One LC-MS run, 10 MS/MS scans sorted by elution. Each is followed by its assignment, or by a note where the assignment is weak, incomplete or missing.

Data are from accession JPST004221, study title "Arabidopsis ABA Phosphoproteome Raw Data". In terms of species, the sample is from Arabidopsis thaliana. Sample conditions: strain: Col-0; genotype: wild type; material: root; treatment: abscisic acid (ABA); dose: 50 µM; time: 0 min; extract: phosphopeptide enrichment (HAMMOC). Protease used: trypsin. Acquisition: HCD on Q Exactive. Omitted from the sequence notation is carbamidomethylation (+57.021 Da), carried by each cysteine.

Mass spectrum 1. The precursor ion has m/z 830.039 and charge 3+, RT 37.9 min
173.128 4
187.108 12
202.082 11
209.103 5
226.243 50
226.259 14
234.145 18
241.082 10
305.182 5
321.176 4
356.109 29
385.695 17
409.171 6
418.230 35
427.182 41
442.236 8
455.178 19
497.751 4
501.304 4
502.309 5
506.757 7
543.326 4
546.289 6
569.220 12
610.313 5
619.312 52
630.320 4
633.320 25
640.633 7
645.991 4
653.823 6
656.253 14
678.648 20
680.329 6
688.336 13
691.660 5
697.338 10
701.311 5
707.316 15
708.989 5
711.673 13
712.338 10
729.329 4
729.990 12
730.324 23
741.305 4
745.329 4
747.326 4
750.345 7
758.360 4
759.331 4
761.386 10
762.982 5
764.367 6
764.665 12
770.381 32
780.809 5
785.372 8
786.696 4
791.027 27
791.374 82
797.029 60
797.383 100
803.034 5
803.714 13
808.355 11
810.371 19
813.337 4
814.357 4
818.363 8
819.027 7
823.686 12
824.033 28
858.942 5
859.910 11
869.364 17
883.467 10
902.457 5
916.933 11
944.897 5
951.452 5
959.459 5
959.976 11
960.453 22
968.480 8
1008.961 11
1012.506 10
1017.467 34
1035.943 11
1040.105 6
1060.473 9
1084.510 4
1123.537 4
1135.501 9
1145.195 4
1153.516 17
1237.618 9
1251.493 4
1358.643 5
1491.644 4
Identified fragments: 234.145 (y_2 +SK); 321.176 (y_3 +S); 418.230 (y_4 +P); 546.289 (y_5 +Q); 633.320 (y_6 +S); 770.381 (y_7 +H); 385.695 (y_7^2); 883.467 (y_8 +I); 442.236 (y_8^2); 1012.506 (y_9 +E); 506.757 (y_9^2); 1237.618 (y_11 +PQ); 619.312 (y_11^2); 1491.644 (y_13 +SS(+79.97)); 810.371 (y_14^2 +K); 859.910 (y_15^2 +V); 916.933 (y_16^2 +N); 960.453 (y_17^2 +S); 1017.467 (y_18^2 +N); 711.673 (y_19^3 +V); 241.082 (b_2 +(-17.03)-QE); 356.109 (b_3 +D); 455.178 (b_4 +V); 569.220 (b_5 +N); 656.253 (b_6 +S); 869.364 (b_8 +NV); 1251.493 (b_11 +KSS(+79.97)); 1035.943 (b_18^2); 497.751 (y_9-H2O^2); 1123.537 (y_10-NH3); 610.313 (y_11-H2O^2); 653.823 (y_12-H3PO4^2); 697.338 (y_13-H3PO4^2); 761.386 (y_14-H3PO4^2); 968.480 (y_18-H3PO4^2); 1008.961 (y_18-NH3^2); 1153.516 (b_11-H3PO4); 427.182 (a_4); 797.383 (precursor-H3PO4^3); 824.033 (precursor-H2O^3); 202.082 (internal NS)
Peptide call: (-17.03)-QEDVNSNVKSS(+79.97)PQEIHSQPSSK (confidence 95%); or (-17.03)-QEDVNSNVKS(+79.97)SPQEIHSQPSSK (confidence 5%)
The doubt is over which residue is modified.

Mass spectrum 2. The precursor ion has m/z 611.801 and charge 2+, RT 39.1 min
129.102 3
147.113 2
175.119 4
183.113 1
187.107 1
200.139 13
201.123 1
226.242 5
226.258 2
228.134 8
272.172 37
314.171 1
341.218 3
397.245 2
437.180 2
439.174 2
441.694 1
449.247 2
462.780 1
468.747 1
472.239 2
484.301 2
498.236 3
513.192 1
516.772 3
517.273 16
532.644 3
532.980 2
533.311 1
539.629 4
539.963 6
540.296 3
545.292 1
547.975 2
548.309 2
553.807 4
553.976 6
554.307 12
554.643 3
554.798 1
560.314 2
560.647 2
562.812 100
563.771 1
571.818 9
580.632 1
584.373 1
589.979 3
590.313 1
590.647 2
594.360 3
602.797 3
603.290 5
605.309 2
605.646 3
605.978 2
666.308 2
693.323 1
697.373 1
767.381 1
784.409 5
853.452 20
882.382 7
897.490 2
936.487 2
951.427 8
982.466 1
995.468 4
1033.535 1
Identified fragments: 175.119 (y_1 +R); 272.172 (y_2 +P); 439.174 (y_3 +S(+79.97)); 666.308 (y_5 +AR); 882.382 (y_7 +SE); 441.694 (y_7^2); 995.468 (y_8 +L); 498.236 (y_8^2); 228.134 (b_2 +NL); 341.218 (b_3 +L); 951.427 (b_8); 697.373 (y_6-H3PO4); 784.409 (y_7-H3PO4); 897.490 (y_8-H3PO4); 449.247 (y_8-H3PO4^2); 853.452 (b_8-H3PO4); 200.139 (a_2); 562.812 (precursor-H3PO4^2); 602.797 (precursor-H2O^2); 603.290 (precursor-NH3^2); 183.113 (internal LS-H2O); 201.123 (internal LS)
Peptide call: NLLSEARS(+79.97)PR (confidence 99%)

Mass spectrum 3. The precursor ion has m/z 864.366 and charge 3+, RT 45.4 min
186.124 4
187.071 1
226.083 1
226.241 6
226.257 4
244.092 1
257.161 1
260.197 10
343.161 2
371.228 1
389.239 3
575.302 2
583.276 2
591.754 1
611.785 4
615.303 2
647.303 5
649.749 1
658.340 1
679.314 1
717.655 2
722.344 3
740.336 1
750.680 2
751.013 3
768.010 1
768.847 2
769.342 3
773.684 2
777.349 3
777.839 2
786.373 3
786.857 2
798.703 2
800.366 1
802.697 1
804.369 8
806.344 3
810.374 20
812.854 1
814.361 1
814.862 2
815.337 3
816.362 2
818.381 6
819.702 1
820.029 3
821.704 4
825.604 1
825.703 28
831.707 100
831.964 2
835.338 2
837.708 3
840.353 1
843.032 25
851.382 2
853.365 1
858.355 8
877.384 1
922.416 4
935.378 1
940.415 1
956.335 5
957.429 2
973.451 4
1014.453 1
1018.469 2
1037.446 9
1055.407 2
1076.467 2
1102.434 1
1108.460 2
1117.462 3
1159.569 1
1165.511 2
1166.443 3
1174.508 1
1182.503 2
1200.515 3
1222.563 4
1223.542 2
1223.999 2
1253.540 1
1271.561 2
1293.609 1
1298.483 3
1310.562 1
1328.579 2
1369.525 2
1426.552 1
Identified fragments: 260.197 (y_2 +LK); 389.239 (y_3 +E); 575.302 (y_5 +GE); 722.344 (y_6 +M(+15.99)); 851.382 (y_7 +E); 922.416 (y_8 +A); 1037.446 (y_9 +D); 583.276 (y_10^2 +K); 1222.563 (y_11 +G); 611.785 (y_11^2); 1293.609 (y_12 +A); 647.303 (y_12^2); 740.336 (y_14^2 +GE); 768.847 (y_15^2 +G); 818.381 (y_16^2 +V); 940.415 (y_18^2 +ED); 1018.469 (y_19^2 +R); 750.680 (y_21^3 +VD); 956.335 (b_8); 1055.407 (b_9 +V); 1298.483 (b_12 +GGE); 649.749 (b_12^2); 1369.525 (b_13 +A); 1426.552 (b_14 +G); 835.338 (b_16^2 +KD); 935.378 (b_18^2 +AE); 1166.443 (b_22^2); 371.228 (y_3-H2O); 658.340 (y_6-CH4SO); 973.451 (y_9-CH4SO); 615.303 (y_12-CH4SO^2); 244.092 (b_3-H3PO4); 343.161 (b_4-H3PO4); 957.429 (b_9-H3PO4); 1014.453 (b_10-H3PO4); 1200.515 (b_12-H3PO4); 1271.561 (b_13-H3PO4); 1328.579 (b_14-H3PO4); 1117.462 (b_22-H3PO4^2); 831.707 (precursor-H3PO4^3); 843.032 (precursor-CH4SO^3); 858.355 (precursor-H2O^3); 186.124 (internal GK); 187.071 (internal GE); 257.161 (internal AGK); 751.013 (y_21^3 M+1); 769.342 (y_15^2 M+1)
Peptide call: SS(+79.97)SVDREDVGGEAGKDAEM(+15.99)GEELK (confidence 40%); or SSS(+79.97)VDREDVGGEAGKDAEM(+15.99)GEELK (confidence 30%); or S(+79.97)SSVDREDVGGEAGKDAEM(+15.99)GEELK (confidence 25%)
The doubt is over which residue is modified.

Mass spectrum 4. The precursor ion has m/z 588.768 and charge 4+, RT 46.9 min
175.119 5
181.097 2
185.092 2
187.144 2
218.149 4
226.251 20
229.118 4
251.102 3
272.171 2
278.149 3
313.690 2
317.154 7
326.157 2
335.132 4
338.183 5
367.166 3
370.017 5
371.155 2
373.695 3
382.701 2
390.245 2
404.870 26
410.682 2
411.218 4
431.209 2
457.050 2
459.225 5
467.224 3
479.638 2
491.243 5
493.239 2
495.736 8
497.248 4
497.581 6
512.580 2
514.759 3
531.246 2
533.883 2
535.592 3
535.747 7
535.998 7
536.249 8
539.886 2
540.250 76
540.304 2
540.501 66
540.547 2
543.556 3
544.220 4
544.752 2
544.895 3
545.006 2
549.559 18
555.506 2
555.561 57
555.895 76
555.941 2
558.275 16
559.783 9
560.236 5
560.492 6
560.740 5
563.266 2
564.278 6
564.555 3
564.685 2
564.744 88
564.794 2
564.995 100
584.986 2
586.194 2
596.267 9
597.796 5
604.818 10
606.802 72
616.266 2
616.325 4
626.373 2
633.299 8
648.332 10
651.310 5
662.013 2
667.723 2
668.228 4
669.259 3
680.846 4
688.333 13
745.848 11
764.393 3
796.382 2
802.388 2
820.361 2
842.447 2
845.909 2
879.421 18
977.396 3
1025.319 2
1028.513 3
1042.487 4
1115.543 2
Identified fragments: 175.119 (y_1 +R); 390.245 (y_3 +SK); 626.373 (y_5 +HV); 313.690 (y_5^2); 842.447 (y_7 +SE); 1028.513 (y_9 +AD); 514.759 (y_9^2); 1115.543 (y_10 +S); 558.275 (y_10^2); 606.802 (y_11^2 +P); 404.870 (y_11^3); 688.333 (y_12^2 +Y); 459.225 (y_12^3); 745.848 (y_13^2 +D); 802.388 (y_14^2 +L); 845.909 (y_15^2 +S); 564.278 (y_15^3); 977.396 (b_9); 597.796 (y_11-H2O^2); 181.097 (b_2-H3PO4); 278.149 (b_3-H3PO4); 493.239 (b_5-H3PO4); 651.310 (b_7-H3PO4); 764.393 (b_8-H3PO4); 879.421 (b_9-H3PO4); 1042.487 (b_10-H3PO4); 371.155 (internal PSAD)
Peptide call: T(+79.97)PPTNASLDYPSADSEHVSKR (confidence 95%)

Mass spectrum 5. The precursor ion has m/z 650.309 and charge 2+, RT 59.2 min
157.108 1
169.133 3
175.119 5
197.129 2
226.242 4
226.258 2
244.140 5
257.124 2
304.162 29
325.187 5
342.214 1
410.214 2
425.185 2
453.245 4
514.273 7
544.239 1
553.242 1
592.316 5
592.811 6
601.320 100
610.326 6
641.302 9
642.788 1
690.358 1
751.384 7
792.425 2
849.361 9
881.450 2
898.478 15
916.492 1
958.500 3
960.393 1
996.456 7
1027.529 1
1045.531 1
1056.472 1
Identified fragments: 175.119 (y_1 +R); 304.162 (y_2 +E); 792.425 (y_6); 1056.472 (y_8 +PS(+79.97)); 244.140 (b_2 +RS); 996.456 (b_8); 157.108 (y_1-H2O); 958.500 (y_8-H3PO4); 1045.531 (y_9-H3PO4); 410.214 (b_4-H3PO4); 898.478 (b_8-H3PO4); 1027.529 (b_9-H3PO4); 601.320 (precursor-H3PO4^2); 641.302 (precursor-H2O^2)
Peptide call: RSPS(+79.97)FILDER (confidence 95%)

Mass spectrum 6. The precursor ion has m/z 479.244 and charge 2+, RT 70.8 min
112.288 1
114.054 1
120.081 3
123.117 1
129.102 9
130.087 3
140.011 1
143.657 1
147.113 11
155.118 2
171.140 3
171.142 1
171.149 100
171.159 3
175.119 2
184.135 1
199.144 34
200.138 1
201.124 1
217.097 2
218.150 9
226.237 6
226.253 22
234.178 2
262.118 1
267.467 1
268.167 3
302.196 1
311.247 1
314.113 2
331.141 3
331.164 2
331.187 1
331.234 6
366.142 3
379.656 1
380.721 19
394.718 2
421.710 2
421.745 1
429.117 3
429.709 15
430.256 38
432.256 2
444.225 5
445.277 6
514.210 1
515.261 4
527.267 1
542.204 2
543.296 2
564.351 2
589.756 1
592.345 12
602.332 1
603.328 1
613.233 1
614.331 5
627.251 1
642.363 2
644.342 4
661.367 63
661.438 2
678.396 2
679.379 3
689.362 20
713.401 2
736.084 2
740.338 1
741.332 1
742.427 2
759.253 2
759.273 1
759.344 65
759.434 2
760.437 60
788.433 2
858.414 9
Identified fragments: 147.113 (y_1 +K); 218.150 (y_2 +A); 331.234 (y_3 +L); 445.277 (y_4 +N); 592.345 (y_5 +F); 759.344 (y_6 +S(+79.97)); 858.414 (y_7 +V); 429.709 (y_7^2); 199.144 (b_2 +VV); 366.142 (b_3 +S(+79.97)); 627.251 (b_5 +FN); 740.338 (b_6 +L); 129.102 (y_1-H2O); 130.087 (y_1-NH3); 200.138 (y_2-H2O); 201.124 (y_2-NH3); 661.367 (y_6-H3PO4); 741.332 (y_6-H2O); 331.187 (y_6-H3PO4^2); 760.437 (y_7-H3PO4); 380.721 (y_7-H3PO4^2); 268.167 (b_3-H3PO4); 642.363 (b_6-H3PO4); 713.401 (b_7-H3PO4); 171.149 (a_2); 430.256 (precursor-H3PO4^2); 262.118 (internal FN); 429.117 (internal S(+79.97)FN); 542.204 (internal S(+79.97)FNL); 120.081 (imm. F)
Peptide call: VVS(+79.97)FNLAK (confidence 99%)

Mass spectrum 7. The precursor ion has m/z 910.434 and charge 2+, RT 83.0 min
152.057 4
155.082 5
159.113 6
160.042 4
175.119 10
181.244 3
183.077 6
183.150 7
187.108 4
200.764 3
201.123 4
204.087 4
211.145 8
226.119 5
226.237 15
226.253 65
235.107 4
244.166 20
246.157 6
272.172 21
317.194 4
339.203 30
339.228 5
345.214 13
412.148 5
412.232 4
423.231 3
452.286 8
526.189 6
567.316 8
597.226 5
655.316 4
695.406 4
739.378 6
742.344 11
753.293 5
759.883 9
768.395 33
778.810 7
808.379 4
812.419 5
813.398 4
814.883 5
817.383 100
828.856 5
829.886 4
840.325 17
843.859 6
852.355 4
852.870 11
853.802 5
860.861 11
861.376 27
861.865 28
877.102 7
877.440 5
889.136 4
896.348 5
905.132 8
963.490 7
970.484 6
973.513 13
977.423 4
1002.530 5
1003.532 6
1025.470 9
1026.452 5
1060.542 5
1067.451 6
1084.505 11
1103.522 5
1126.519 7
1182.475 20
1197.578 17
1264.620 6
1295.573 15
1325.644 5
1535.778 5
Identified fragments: 175.119 (y_1 +R); 272.172 (y_2 +P); 753.293 (y_6); 840.325 (y_7 +S); 1067.451 (y_9 +NL); 1182.475 (y_10 +D); 1295.573 (y_11 +I); 817.383 (y_14^2 +PLQ); 187.108 (b_2 +SV); 412.232 (y_4-H3PO4); 655.316 (y_6-H3PO4); 742.344 (y_7-H3PO4); 1084.505 (y_10-H3PO4); 1197.578 (y_11-H3PO4); 1325.644 (y_12-H3PO4); 1535.778 (y_14-H3PO4); 768.395 (y_14-H3PO4^2); 808.379 (y_14-H2O^2); 159.113 (a_2); 339.203 (internal PLQ); 452.286 (internal PLQI); 567.316 (internal PLQID)
Peptide call: SVPLQIDNLSENAS(+79.97)PR (confidence 99%)

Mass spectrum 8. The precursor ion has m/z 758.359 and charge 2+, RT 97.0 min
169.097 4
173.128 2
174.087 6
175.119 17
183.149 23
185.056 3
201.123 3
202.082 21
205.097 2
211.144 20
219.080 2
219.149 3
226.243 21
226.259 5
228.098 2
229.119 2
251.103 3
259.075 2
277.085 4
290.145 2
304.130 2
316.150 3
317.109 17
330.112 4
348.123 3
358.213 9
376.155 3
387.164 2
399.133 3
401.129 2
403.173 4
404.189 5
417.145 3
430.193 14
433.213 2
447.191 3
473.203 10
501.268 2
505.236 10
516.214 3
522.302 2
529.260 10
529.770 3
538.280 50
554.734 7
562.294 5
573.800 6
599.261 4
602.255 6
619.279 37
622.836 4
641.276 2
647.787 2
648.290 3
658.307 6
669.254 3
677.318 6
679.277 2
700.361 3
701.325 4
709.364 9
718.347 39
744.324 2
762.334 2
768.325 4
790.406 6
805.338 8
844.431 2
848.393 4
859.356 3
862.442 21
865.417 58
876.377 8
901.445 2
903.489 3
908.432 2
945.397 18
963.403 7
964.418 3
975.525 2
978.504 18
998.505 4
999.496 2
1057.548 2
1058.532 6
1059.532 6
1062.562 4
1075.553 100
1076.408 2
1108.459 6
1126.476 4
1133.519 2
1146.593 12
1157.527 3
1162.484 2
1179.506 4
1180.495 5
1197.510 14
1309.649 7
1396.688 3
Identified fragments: 175.119 (y_1 +R); 562.294 (y_5); 677.318 (y_6 +D); 790.406 (y_7 +L); 903.489 (y_8 +L); 1157.527 (y_10 +S(+79.97)S); 228.098 (b_3-H2O); 709.364 (precursor-H3PO4^2)
Peptide call: ASSIS(+79.97)SLLDSSVNR (confidence 70%); or ASSISS(+79.97)LLDSSVNR (confidence 20%); or another sequence or form (confidence 10%)
The doubt is over which residue is modified.

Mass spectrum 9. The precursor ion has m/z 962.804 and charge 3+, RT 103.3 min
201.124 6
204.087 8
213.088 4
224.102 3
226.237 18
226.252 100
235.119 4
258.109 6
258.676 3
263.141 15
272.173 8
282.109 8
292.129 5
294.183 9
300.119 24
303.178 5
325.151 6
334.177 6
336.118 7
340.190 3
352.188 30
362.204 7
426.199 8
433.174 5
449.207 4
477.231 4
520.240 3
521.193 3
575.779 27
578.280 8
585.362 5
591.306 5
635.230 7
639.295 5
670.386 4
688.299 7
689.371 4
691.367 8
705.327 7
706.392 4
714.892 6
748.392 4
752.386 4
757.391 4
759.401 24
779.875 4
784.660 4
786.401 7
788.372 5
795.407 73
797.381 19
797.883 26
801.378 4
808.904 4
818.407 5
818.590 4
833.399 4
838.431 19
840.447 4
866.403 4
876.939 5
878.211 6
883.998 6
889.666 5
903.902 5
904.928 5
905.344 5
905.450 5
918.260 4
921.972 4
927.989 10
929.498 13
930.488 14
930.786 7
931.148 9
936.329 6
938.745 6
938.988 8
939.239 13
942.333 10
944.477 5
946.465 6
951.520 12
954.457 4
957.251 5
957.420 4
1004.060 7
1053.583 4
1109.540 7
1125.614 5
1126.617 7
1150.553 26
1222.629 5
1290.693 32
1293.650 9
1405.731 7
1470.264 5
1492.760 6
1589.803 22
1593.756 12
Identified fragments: 362.204 (y_3 +SQK); 591.306 (y_5 +TQ); 759.401 (y_7 +PA); 1150.553 (y_10 +PLT(+79.97)); 575.779 (y_10^2); 1593.756 (y_15); 797.381 (y_15^2); 258.109 (b_3 +AGE); 520.240 (b_5 +YV); 705.327 (b_7 +NA); 818.407 (b_8 +I); 946.465 (b_10 +GA); 1293.650 (b_13 +YLA); 748.392 (y_15-H3PO4^2); 788.372 (y_15-H2O^2); 840.447 (y_17-H3PO4^2); 688.299 (b_7-NH3); 801.378 (b_8-NH3); 292.129 (internal GAY); 449.207 (internal GEYV); 797.883 (y_15^2 M+1)
Peptide call: AGEYVNAIGAYLAPSGTTPLT(+79.97)PATQSQK (confidence 90%)

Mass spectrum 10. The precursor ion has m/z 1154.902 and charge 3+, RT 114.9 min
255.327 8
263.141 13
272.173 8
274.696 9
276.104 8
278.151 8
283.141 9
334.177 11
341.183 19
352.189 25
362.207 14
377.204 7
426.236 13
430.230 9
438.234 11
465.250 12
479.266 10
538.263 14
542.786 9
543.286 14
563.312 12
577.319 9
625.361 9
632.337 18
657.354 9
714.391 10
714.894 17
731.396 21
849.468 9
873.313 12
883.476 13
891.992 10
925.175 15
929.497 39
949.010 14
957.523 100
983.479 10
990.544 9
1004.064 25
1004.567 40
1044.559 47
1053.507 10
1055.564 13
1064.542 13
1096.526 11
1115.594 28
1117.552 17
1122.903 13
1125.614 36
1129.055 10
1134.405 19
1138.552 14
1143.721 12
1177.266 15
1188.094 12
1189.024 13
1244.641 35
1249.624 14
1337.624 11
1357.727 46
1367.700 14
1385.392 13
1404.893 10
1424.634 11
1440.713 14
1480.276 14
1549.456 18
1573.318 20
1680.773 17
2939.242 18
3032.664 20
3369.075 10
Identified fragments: 377.204 (y_3 +ETK); 577.319 (y_5 +TV); 957.523 (y_9); 479.266 (y_9^2); 1044.559 (y_10 +S); 1115.594 (y_11 +A); 1244.641 (y_12 +E); 1357.727 (y_13 +I); 891.992 (y_17^2); 1680.773 (b_13); 1053.507 (b_17^2); 883.476 (y_17-NH3^2); 426.236 (internal PTNI)
Peptide call: IKSFNLYNY(+79.97)ISQEPTNIIEASPPSVTVETK (confidence 40%); or IKSFNLY(+79.97)NYISQEPTNIIEASPPSVTVETK (confidence 35%); or IKS(+79.97)FNLYNYISQEPTNIIEASPPSVTVETK (confidence 10%); or IKSFNLYNYIS(+79.97)QEPTNIIEASPPSVTVETK (confidence 5%)
The doubt is over which residue is modified.